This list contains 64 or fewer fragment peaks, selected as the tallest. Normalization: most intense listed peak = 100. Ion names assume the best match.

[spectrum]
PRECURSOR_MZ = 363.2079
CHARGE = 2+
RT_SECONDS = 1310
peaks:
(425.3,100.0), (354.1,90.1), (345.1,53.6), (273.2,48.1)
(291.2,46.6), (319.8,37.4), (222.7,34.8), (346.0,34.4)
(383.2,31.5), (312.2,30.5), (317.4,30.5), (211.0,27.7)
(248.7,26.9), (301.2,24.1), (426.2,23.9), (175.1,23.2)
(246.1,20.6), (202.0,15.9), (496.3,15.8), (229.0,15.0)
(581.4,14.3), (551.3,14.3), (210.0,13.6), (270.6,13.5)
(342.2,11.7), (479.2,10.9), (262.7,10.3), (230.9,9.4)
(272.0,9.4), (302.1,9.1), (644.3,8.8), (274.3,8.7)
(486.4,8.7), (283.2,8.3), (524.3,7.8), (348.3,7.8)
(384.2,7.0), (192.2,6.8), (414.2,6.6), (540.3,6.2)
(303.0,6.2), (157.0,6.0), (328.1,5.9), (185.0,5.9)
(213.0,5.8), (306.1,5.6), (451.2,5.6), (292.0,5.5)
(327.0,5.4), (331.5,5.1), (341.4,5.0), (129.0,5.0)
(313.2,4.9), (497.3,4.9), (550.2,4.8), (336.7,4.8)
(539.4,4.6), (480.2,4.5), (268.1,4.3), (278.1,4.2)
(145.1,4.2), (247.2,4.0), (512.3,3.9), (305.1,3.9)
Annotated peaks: y1 at 175.1 | y2 at 312.2 | y3 at 425.3 | y4 at 524.3 | y4++ at 262.7 | y5 at 581.4 | y5++ at 291.2 | y6++ at 319.8 | b2 at 145.1 | b3 at 202.0 | b4 at 301.2 | b5 at 414.2 | b6 at 551.3 | b4-H2O at 283.2 | prec-H2O++ at 354.1 | y3 M+1 at 426.2
Likeliest peptide: SGGVLHR
Conf.: very strong
Also possible: none found
PTMs: none | Chemical formula: C30H52N12O9 | Bonds covered: 6 of 6 | From protein: Large ribosomal subunit protein bL25 (rplY, A0A1E7YQ68) | Neutral mass: 724.401 Da | Order not shown by the fragments: none

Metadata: The sample material stems from Acidithiobacillus caldus. Conditions of this sample: strain: DSM 8584; genome: GCF_000175575.2; setting: axenic continuous culture, 38 °C; medium: Mackintosh basal salt medium with 5 mM potassium tetrathionate, pH 2.0. The digestion used trypsin. Which instrument and fragmentation? LTQ Orbitrap Elite and CID. Low-resolution MS/MS; allow 0.5 m/z on fragment masses.